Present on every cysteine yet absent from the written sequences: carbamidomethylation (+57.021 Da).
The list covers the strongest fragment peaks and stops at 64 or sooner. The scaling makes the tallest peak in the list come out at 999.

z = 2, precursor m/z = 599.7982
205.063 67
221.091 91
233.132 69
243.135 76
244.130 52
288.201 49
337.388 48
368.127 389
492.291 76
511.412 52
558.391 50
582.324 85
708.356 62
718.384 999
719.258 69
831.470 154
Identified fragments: [(492.291, "y4"), (718.384, "y6"), (831.470, "y7"), (221.091, "b2"), (368.127, "b3"), (205.063, "GM[Oxidation] internal")]
Possible identities:
1) YGM[Oxidation]IPEFIGR	good, 90%
PTMs: oxidation on M3
Formula: C55H83N13O15S
Theoretical neutral mass: 1197.5852 Da
Precursor error: -2.8 ppm
Intensity explained: 74%
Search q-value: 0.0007
Stretches of unproven order: Y1-G2, P5-E6, F7-R10

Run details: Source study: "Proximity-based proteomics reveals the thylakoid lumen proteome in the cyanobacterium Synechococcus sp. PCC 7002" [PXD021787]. The study's record names Synechococcus sp. and Picosynechococcus sp. PCC 7002. Experimental condition: strain: PCC 7002; material: cells; medium: A+ medium, 37 °C, continuous light; treatment: biotin-phenol 2.5 mM 30 min then H2O2 10 mM 1 min (APEX2 labelling); extract: streptavidin enrichment of biotinylated proteins, on-bead trypsin digest. Protease for the digest: trypsin. The instrument in this experiment was Q Exactive HF-X. Where isotope peaks gave a fragment's charge, it was converted to its singly charged m/z.